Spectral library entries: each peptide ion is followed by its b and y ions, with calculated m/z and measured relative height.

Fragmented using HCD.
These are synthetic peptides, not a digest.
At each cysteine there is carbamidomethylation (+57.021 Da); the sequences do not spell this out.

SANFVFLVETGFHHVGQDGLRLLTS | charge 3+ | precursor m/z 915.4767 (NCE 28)
159.0764 11% [b2]
273.1194 36% [b3]
420.1878 37% [b4]
519.2562 16% [b5]
666.3246 5% [b6]
716.8864 5% [y13^2+]
759.4723 18% [y7]
779.4086 4% [b7]
790.4206 7% [y14^2+]
818.9313 18% [y15^2+]
869.4552 25% [y16^2+]
874.4993 3% [y8]
878.4771 5% [b8]
933.9765 23% [y17^2+]
983.5107 46% [y18^2+]
1040.0527 49% [y19^2+]
1059.5793 24% [y10]
1113.5869 100% [y20^2+]
1158.6477 15% [y11]
1163.1211 37% [y21^2+]
1236.6554 12% [y22^2+]
1293.6768 9% [y23^2+]
1295.7067 14% [y12]
1432.7655 6% [y13]
1737.9031 3% [y16]

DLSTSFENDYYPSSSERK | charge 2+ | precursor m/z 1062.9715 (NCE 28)
147.1128 1% [y1]
229.1183 12% [b2]
303.2139 8% [y2]
316.1503 7% [b3]
417.1980 1% [b4]
432.2565 3% [y3]
504.2300 3% [b5]
519.2885 7% [y4]
606.3206 6% [y5]
616.2831 1% [y10^2+]
651.2985 3% [b6]
673.3046 2% [y11^2+]
693.3526 6% [y6]
737.8259 3% [y12^2+]
780.3410 5% [b7]
790.4053 100% [y7]
811.3601 5% [y13^2+]
854.8761 12% [y14^2+]
894.3840 2% [b8]
905.4000 18% [y15^2+]
948.9160 26% [y16^2+]
953.4687 29% [y8]
1005.4580 14% [y17^2+]
1009.4109 9% [b9]
1116.5320 25% [y9]
1172.4742 6% [b10]
1231.5590 9% [y10]
1335.5376 5% [b11]
1345.6019 16% [y11]
1474.6445 16% [y12]
1621.7129 8% [y13]
1708.7449 6% [y14]
1809.7926 1% [y15]

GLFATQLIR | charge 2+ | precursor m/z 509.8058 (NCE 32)
171.1128 23% [b2]
175.1190 21% [y1]
265.1765 1% [y4^2+]
288.2030 14% [y2]
315.7003 7% [y5^2+]
318.1812 27% [b3]
351.2189 1% [y6^2+]
389.2183 4% [b4]
401.2871 18% [y3]
424.7531 5% [y7^2+]
490.2660 1% [b5]
529.3456 27% [y4]
618.3246 1% [b6]
630.3933 96% [y5]
701.4304 100% [y6]
731.4086 1% [b7]
848.4988 74% [y7]